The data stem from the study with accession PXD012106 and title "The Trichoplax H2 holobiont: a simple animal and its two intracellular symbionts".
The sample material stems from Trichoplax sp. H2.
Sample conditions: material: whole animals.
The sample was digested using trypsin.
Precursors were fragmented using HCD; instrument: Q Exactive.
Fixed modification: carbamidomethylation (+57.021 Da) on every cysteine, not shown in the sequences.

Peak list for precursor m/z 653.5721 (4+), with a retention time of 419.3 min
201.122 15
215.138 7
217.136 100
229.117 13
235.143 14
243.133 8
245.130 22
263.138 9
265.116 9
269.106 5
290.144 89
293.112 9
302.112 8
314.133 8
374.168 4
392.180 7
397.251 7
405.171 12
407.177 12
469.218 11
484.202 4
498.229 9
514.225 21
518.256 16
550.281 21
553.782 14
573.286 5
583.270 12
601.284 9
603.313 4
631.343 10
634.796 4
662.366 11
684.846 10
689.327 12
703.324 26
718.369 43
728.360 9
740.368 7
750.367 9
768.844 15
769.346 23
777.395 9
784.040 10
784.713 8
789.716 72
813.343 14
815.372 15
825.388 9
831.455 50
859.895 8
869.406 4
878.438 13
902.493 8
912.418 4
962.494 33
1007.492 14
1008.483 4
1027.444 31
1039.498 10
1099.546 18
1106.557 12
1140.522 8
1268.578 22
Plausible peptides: {"SPTDTVVDWIEYVVETDGAHHLK": "90%"}
Formula: C117H175N29O39
Cleavages seen: 11 of 22
Protein: UDP-glucuronosyltransferase (TRIADDRAFT_54725, B3RST7)
Residues: 441-463
Observed mass: 2610.259 Da
Matched peaks: 397.251 y3 | 484.202 b5-H2O | 553.782 y10^2 | 573.286 a6 | 583.270 b6-H2O | 601.284 b6 | 603.313 y11^2 | 662.366 y6 | 684.846 y12^2 | 740.368 y13-H2O^2 | 777.395 y7 | 784.713 b21^3 | 815.372 b8 | 878.438 y8 | 1007.492 y9 | 1106.557 y10
Likely also present: LMPERDWEVDIQHMISLIDDR/4 at m/z 653.57, with 245.130 b2 | 290.144 y2 | 405.171 y3 | 518.256 y4 | 718.369 y6 | 831.455 y7 | 962.494 y8 | 1099.546 y9